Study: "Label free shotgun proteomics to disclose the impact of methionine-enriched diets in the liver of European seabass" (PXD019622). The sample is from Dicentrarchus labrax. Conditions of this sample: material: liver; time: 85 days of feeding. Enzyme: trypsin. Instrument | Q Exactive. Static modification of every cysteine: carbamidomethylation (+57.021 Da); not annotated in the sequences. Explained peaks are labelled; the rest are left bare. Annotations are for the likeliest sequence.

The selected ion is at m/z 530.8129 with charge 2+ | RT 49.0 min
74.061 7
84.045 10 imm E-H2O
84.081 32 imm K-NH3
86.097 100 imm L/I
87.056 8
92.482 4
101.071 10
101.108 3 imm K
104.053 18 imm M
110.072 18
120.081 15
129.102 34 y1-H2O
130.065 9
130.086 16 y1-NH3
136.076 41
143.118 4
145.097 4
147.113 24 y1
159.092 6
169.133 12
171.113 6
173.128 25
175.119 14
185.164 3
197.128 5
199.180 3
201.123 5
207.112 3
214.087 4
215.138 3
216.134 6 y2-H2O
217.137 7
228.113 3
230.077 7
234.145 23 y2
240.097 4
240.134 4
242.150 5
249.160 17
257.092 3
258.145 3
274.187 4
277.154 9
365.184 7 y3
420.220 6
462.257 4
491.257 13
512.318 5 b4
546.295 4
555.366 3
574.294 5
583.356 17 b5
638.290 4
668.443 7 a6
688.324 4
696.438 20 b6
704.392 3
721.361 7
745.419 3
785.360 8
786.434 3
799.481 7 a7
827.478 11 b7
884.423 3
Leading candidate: REILAIMSK, confident
Modifications: none
Formula: C46H85N13O13S
Calculated mass: 1059.6111 Da
Precursor mass error: +0.2 ppm
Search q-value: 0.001
Taxon: Dicentrarchus labrax
Precursor neutral mass: 1059.611 Da